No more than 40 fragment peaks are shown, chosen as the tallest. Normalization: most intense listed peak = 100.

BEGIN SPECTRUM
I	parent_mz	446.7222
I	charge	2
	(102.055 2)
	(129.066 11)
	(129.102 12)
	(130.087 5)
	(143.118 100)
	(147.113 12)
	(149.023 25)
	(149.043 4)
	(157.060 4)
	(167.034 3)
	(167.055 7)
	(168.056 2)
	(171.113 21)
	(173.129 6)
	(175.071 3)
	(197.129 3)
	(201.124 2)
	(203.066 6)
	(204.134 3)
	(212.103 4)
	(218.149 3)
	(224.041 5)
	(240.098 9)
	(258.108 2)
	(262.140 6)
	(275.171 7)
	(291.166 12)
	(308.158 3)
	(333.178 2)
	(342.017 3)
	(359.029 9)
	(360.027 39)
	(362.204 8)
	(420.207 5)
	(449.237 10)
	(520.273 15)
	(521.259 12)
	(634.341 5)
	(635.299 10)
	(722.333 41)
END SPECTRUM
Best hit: GLSDASSGAK, probability 0.99
Formula: C35H61N11O16
Calculated monoisotopic mass: 891.4298 Da
Explained intensity: 61%
Bonds covered: 8 of 9
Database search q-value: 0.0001
Precursor neutral mass: 891.430 Da
Residues whose order the peaks leave open: G1-L2
Peak assignments: 147.113: y1, 218.149: y2, 275.171: y3, 362.204: y4, 449.237: y5, 520.273: y6, 635.299: y7, 722.333: y8, 171.113: b2, 129.102: y1-H2O, 130.087: y1-NH3, 201.124: y2-NH3, 143.118: a2, 129.066: internal GA, 157.060: internal SS-H2O, 175.071: internal SS, 203.066: internal SD

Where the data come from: Sample origin: Bacillus subtilis subsp. subtilis str. 168. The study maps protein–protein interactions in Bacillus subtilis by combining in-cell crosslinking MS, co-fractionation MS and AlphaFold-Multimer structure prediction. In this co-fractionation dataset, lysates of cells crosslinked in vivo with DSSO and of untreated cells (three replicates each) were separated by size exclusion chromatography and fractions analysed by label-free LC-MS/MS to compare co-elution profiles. B. subtilis 168 cells crosslinked in cell with DSSO or untreated, lysed, native size-exclusion co-fractionation, trypsin digestion, C18 cleanup; label-free LC-MS/MS on Q Exactive HF with Ultimate 3000, 90 min gradient; MaxQuant peak lists. Conditions of this sample: strain: 168. The sample was digested using trypsin.